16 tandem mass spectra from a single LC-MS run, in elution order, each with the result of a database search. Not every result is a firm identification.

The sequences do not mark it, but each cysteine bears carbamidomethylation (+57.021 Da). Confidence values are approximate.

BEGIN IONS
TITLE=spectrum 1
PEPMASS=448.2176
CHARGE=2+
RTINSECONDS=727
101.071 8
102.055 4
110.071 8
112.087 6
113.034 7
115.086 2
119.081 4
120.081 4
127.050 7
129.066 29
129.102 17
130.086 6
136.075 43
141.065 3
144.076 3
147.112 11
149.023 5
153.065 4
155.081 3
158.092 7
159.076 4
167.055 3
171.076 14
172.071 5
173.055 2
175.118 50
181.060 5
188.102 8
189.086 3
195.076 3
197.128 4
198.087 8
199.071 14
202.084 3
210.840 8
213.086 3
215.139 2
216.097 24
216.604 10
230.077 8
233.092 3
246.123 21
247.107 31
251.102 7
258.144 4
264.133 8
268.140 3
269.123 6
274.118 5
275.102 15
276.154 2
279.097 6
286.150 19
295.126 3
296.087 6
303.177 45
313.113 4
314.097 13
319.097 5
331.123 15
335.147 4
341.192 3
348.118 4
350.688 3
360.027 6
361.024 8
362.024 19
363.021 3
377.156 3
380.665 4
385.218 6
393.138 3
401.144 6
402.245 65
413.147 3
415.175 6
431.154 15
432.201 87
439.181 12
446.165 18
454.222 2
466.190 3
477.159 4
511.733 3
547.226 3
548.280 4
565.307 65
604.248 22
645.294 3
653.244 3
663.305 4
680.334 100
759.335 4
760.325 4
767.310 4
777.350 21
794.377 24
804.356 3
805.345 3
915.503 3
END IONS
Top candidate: none found

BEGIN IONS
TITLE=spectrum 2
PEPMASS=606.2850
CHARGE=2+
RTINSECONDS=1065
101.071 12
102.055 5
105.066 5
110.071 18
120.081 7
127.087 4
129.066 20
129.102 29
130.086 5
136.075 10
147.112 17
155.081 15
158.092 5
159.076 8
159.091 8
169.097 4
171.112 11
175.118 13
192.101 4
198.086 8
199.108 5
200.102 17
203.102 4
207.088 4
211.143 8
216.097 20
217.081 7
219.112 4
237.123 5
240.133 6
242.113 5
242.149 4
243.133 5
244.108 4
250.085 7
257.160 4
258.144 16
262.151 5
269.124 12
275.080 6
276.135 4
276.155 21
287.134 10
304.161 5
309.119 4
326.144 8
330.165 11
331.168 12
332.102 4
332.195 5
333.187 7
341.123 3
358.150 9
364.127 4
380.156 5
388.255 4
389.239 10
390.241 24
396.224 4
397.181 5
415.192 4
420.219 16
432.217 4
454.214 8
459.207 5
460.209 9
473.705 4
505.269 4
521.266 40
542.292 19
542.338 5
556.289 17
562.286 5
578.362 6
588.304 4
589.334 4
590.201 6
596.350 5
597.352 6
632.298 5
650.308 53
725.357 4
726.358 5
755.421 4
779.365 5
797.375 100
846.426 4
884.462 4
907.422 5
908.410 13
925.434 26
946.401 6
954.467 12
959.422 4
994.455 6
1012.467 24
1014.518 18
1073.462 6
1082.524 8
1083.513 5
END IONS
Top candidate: unidentified

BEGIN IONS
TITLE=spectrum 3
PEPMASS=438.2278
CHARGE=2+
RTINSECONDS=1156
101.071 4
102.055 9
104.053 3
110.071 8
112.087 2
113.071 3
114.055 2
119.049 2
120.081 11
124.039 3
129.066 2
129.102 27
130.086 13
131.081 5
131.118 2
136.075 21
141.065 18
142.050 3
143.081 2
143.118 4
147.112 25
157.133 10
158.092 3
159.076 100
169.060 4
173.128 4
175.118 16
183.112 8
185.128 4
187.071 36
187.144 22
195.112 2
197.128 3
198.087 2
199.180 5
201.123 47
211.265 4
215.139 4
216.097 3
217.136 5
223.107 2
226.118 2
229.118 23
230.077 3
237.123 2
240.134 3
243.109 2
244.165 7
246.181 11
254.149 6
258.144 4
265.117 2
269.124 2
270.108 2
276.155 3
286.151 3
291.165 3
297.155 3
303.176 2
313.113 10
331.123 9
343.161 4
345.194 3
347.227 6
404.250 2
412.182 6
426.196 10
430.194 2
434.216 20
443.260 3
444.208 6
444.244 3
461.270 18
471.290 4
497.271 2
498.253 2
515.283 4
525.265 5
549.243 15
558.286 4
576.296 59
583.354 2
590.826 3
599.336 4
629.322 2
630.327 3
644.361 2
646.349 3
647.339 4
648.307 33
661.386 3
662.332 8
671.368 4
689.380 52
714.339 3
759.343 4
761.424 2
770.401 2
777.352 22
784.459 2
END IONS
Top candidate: DALDNTVK - very high, 98%
Labelled peaks: 129.102 = y1-H2O+, 130.086 = y1-NH3+, 147.112 = y1+, 159.076 = a2+, 169.060 = b2-H2O+, 187.071 = b2+, 246.181 = y2+, 313.113 = internal-DNT-H2O, 331.123 = internal-DNT, 343.161 = internal-LDN, 345.194 = y6++, 347.227 = y3+, 430.194 = internal-DNTV, 443.260 = y4-H2O+, 444.208 = internal-LDNT, 444.244 = y4-NH3+, 461.270 = y4+, 558.286 = y5-H2O+, 576.296 = y5+, 671.368 = y6-H2O+, 689.380 = y6+

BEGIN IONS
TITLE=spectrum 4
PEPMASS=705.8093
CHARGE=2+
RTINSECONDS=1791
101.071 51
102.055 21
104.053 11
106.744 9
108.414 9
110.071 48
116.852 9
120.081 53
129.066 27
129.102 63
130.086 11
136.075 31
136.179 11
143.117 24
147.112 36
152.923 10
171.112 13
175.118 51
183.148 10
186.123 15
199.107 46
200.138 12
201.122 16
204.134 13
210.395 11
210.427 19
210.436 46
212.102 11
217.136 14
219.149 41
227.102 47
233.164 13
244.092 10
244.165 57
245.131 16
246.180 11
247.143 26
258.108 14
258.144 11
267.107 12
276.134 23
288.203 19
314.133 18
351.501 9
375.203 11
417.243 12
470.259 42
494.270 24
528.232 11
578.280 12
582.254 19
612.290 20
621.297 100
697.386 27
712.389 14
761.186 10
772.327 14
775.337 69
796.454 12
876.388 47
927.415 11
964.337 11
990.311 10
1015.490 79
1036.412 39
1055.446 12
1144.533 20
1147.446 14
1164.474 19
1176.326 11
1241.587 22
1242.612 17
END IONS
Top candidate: VFQCTPCDEVR - high, 90%
Labelled peaks: 101.071 = Q immonium, 102.055 = E immonium, 120.081 = F immonium, 175.118 = y1+, 219.149 = a2+, 247.143 = b2+, 375.203 = b3+, 775.337 = y6+, 876.388 = y7+, 1036.412 = y8+, 1147.446 = y9-NH3+, 1164.474 = y9+

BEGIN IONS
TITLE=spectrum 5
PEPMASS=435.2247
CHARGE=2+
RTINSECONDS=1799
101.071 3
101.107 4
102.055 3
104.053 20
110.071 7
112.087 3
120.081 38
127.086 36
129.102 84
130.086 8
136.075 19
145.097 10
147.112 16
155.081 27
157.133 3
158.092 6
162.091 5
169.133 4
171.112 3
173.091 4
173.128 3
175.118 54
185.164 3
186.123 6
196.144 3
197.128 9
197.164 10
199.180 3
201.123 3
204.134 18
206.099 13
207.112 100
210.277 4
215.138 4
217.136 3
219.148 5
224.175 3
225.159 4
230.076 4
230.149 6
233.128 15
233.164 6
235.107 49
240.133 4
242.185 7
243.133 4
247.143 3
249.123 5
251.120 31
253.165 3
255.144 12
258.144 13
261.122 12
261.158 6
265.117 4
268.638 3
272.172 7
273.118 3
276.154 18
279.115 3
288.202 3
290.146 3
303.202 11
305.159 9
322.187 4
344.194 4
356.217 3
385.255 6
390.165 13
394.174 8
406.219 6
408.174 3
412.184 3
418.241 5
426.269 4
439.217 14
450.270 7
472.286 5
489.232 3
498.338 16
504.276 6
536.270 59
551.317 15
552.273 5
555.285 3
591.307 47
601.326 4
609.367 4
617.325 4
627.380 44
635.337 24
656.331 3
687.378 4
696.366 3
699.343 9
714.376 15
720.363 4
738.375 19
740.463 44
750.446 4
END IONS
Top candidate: SFVPYEK - high, 85%
Labelled peaks: 101.107 = K immonium, 102.055 = E immonium, 120.081 = F immonium, 129.102 = y1-H2O+, 130.086 = y1-NH3+, 136.075 = Y immonium, 147.112 = y1+, 207.112 = a2+, 235.107 = b2+, 258.144 = y2-H2O+, 268.638 = y4++, 276.154 = y2+, 344.194 = internal-FVP, 390.165 = internal-PYE, 439.217 = y3+, 489.232 = internal-VPYE, 536.270 = y4+, 617.325 = y5-H2O+, 635.337 = y5+

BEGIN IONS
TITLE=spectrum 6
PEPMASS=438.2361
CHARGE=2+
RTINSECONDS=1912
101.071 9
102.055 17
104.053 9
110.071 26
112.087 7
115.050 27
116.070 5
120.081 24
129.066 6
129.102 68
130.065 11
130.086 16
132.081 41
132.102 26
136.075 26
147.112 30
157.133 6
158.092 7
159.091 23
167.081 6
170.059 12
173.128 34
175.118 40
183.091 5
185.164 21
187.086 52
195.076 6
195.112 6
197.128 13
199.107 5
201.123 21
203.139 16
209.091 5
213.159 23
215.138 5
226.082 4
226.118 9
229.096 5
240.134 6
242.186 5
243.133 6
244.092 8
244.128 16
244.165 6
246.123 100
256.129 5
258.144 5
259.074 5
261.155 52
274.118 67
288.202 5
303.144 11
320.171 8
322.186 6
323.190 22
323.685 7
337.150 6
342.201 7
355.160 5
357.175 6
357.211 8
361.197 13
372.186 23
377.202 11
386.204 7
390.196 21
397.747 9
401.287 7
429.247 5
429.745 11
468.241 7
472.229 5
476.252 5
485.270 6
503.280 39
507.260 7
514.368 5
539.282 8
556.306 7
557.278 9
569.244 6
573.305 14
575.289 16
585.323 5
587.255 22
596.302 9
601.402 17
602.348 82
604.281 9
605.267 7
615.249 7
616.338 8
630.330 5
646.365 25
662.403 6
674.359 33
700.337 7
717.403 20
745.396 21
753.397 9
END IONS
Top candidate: SWVLENK - high, 90%
Labelled peaks: 102.055 = E immonium, 129.102 = y1-H2O+, 130.086 = y1-NH3+, 147.112 = y1+, 159.091 = W immonium, 244.128 = y2-NH3+, 246.123 = a2+, 261.155 = y2+, 274.118 = b2+, 342.201 = internal-VLE, 357.175 = internal-LEN, 372.186 = y3-H2O+, 386.204 = y6-NH3++, 390.196 = y3+, 485.270 = y4-H2O+, 503.280 = y4+, 585.323 = y5-NH3+, 602.348 = y5+

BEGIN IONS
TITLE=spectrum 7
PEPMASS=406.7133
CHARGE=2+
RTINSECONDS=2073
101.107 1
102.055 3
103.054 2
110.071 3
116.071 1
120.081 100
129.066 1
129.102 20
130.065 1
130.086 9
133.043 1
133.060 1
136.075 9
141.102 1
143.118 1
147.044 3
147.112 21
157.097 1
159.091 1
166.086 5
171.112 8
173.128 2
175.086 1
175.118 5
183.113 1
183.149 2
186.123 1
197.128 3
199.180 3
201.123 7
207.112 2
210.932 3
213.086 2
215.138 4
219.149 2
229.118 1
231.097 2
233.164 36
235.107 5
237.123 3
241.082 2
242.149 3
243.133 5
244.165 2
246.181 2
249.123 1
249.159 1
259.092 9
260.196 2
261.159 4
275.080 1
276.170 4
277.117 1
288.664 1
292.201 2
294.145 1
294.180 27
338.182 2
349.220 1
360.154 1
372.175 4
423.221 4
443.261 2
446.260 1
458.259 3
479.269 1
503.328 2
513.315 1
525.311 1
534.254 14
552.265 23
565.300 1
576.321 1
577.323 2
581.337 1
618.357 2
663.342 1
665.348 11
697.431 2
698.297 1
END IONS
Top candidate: unidentified

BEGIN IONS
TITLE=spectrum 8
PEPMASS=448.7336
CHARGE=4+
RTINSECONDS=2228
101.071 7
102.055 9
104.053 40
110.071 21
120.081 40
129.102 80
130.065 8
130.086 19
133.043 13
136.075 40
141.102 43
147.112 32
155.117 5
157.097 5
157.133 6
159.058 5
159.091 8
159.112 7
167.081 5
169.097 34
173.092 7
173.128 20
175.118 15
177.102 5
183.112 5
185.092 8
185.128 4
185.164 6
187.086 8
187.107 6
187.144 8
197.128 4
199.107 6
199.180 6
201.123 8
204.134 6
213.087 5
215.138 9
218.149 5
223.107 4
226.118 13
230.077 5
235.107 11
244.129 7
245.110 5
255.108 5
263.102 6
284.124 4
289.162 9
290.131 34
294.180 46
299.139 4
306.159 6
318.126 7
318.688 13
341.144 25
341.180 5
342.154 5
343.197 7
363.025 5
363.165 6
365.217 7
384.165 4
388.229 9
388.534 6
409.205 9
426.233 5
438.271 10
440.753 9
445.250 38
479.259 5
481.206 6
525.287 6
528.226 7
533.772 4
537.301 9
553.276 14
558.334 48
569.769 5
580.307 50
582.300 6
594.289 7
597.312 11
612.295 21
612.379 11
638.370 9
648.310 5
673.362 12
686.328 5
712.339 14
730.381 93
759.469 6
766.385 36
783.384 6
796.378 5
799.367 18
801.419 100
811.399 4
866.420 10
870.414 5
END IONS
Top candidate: QGSIKDPSLDDVKDFK - very high, 98%
Labelled peaks: 101.071 = a1+, 120.081 = F immonium, 129.102 = y1-H2O+, 130.086 = y1-NH3+, 147.112 = y1+, 255.108 = b3-H2O+, 294.180 = y2+, 306.159 = b6-H2O++, 318.688 = y5++, 388.534 = y10+++, 409.205 = y3+, 533.772 = y9++, 537.301 = y4+, 569.769 = b11-H2O++, 582.300 = y10++, 612.295 = b6-NH3+, 796.378 = b8-NH3+, 866.420 = y7+

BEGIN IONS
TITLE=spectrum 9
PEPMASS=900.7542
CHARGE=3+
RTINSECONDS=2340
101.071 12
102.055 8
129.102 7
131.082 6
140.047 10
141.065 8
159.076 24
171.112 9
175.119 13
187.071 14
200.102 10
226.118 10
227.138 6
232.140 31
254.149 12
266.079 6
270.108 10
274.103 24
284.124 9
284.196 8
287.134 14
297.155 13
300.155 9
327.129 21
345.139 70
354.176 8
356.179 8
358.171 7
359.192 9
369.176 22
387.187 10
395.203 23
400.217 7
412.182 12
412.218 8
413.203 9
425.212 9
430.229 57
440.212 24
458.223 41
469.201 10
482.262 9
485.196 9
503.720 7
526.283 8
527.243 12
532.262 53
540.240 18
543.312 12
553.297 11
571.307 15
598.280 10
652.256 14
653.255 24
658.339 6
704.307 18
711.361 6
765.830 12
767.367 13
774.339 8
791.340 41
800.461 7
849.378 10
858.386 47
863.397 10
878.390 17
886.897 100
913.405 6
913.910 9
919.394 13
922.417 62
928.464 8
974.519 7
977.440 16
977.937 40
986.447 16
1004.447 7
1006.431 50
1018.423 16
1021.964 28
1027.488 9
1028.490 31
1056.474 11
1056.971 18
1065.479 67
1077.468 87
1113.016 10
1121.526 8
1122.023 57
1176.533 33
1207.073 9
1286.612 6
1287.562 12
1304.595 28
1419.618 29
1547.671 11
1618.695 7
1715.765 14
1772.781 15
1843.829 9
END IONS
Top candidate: unknown

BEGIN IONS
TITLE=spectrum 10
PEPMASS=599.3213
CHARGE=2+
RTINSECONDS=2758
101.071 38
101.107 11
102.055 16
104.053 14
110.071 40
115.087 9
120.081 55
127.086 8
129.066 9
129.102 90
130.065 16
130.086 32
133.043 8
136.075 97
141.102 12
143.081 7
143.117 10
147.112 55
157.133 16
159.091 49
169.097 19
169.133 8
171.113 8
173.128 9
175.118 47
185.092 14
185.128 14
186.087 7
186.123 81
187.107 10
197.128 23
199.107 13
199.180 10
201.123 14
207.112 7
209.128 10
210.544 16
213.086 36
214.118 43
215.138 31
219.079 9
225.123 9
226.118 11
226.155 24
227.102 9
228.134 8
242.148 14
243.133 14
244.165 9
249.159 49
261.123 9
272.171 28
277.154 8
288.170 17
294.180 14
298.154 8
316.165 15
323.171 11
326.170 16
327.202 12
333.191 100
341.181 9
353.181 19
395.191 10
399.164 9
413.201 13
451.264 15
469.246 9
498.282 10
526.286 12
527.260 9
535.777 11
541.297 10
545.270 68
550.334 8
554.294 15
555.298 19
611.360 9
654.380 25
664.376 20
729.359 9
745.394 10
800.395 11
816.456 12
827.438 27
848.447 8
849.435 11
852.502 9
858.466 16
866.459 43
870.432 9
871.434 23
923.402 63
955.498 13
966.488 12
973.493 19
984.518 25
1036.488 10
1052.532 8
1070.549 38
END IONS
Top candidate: ELQYNVYIR - high, 90%
Labelled peaks: 101.071 = Q immonium, 102.055 = a1+, 136.075 = Y immonium, 175.118 = y1+, 215.138 = a2+, 225.123 = b2-H2O+, 243.133 = b2+, 353.181 = b3-H2O+, 451.264 = y3+, 526.286 = y8-NH3++, 550.334 = y4+, 664.376 = y5+, 729.359 = b6-H2O+, 827.438 = y6+, 955.498 = y7+

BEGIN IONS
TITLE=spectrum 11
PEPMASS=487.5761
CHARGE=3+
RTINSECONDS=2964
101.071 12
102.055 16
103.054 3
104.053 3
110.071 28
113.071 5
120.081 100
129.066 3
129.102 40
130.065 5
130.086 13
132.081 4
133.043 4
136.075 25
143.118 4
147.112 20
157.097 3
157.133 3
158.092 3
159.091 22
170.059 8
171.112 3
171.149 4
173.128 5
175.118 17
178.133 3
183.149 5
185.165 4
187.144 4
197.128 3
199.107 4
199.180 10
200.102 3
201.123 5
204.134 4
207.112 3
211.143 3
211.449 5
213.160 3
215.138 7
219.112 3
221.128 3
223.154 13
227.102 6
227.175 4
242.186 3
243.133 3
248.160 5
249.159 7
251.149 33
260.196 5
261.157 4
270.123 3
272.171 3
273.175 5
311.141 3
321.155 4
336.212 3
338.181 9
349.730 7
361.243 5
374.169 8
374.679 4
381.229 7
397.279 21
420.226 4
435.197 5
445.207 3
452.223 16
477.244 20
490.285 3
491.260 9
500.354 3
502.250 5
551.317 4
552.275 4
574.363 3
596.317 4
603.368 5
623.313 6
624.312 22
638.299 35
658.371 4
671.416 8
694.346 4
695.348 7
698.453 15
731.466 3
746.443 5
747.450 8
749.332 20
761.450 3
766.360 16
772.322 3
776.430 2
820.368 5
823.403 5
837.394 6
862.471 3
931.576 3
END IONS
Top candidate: SLHVDAAEFACLK - very high, 99%
Labelled peaks: 102.055 = E immonium, 110.071 = H immonium, 120.081 = F immonium, 129.102 = y1-H2O+, 130.086 = y1-NH3+, 133.043 = C(cam) immonium, 147.112 = y1+, 173.128 = a2+, 201.123 = b2+, 242.186 = y2-H2O+, 260.196 = y2+, 338.181 = b3+, 420.226 = y3+, 491.260 = y4+, 552.275 = b5+, 623.313 = b6+, 694.346 = b7+

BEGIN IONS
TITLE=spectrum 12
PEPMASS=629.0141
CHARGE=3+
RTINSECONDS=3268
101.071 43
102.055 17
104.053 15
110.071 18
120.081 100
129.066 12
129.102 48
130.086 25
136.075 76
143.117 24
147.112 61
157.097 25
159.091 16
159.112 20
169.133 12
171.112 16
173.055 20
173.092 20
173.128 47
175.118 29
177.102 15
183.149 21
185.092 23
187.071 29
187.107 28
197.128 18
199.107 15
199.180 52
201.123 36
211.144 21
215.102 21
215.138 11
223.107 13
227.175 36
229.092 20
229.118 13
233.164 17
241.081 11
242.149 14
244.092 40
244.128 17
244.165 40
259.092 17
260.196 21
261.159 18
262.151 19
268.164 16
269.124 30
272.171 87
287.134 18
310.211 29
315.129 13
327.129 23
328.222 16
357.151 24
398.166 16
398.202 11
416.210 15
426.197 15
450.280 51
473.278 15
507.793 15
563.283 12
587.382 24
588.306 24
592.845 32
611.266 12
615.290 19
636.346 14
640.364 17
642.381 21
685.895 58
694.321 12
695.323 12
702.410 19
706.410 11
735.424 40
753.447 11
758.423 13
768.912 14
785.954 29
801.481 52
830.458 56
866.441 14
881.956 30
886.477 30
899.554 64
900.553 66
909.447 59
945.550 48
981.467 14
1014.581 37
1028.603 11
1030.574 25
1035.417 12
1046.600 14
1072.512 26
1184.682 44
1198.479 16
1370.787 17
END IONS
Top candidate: unassigned

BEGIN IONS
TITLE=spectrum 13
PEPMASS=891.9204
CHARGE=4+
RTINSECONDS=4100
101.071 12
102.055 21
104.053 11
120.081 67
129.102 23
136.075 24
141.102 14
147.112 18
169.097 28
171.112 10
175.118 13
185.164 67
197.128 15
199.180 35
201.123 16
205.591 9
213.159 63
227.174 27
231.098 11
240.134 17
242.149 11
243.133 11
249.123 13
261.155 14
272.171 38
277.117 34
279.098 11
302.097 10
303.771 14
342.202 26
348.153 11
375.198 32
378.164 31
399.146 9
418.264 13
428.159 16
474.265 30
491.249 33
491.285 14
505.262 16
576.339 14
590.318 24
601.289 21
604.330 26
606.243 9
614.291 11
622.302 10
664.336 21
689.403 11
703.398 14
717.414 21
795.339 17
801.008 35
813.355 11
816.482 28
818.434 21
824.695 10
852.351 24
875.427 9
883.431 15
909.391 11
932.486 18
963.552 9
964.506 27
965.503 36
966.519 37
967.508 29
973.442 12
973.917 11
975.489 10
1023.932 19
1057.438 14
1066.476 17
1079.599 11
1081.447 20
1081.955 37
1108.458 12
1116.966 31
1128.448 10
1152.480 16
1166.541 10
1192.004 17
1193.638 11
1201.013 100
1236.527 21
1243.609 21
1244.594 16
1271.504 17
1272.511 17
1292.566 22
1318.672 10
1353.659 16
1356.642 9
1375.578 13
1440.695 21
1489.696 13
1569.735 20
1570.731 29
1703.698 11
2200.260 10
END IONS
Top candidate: unassigned

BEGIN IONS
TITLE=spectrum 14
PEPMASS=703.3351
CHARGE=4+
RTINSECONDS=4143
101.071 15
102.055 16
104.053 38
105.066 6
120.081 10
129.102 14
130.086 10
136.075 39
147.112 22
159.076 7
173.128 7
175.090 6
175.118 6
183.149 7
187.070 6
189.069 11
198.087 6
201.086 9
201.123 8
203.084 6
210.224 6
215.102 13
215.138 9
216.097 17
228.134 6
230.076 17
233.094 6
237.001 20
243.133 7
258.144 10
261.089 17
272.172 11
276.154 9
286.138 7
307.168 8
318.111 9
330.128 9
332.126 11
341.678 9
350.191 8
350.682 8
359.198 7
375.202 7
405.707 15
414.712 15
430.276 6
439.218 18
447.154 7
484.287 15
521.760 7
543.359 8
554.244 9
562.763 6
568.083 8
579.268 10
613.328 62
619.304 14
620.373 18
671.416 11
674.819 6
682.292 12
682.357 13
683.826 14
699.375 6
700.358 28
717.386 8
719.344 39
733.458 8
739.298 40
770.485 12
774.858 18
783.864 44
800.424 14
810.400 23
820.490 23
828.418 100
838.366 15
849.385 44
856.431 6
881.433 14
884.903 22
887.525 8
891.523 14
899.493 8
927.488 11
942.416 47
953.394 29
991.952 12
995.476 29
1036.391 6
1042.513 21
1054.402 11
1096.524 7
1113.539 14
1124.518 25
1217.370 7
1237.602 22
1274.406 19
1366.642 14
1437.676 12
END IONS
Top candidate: no peptide assigned

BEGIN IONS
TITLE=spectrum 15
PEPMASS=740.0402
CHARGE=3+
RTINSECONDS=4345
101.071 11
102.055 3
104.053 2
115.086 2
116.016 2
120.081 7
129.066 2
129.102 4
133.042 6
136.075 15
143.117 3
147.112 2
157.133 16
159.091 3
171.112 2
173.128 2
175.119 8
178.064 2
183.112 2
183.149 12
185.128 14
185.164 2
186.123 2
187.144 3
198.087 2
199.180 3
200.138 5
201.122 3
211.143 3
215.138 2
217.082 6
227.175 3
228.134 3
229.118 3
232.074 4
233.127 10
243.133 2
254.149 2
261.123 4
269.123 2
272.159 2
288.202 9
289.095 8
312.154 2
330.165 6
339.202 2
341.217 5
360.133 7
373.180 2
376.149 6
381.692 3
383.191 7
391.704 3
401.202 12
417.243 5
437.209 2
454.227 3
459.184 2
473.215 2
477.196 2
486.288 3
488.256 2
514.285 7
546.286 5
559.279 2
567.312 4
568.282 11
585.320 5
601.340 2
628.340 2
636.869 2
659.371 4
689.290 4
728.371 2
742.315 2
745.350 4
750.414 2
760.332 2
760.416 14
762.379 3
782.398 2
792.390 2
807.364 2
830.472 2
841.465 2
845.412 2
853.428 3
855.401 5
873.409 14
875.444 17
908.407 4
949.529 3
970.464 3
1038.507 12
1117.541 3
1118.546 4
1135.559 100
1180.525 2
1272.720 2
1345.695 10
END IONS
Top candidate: unknown

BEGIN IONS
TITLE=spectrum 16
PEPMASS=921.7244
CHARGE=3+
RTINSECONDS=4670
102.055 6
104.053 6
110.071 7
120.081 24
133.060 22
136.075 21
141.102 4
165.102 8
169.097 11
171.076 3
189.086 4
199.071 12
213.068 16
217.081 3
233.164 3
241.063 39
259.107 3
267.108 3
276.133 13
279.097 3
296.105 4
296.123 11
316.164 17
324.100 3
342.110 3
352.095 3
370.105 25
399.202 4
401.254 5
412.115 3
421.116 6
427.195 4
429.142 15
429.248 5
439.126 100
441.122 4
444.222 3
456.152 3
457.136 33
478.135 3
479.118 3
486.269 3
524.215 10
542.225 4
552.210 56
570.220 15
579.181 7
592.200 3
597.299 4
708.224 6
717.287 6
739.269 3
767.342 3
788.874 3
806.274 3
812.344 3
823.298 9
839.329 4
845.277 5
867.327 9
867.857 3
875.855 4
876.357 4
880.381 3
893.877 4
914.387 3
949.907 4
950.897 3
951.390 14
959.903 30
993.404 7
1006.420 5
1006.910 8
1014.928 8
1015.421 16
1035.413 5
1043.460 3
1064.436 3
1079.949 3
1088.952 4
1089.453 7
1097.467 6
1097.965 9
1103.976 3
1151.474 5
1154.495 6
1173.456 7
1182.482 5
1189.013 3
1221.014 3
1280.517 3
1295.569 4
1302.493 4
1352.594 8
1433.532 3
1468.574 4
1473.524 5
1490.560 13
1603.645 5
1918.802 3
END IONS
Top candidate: no peptide assigned

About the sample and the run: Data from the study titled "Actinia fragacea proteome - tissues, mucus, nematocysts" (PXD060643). This one is from Actinia fragacea. Experimental condition: material: nematocysts; extract: SDT buffer protein extract, trypsin digest. The protease here was trypsin. Analysis was carried out on Q Exactive HF.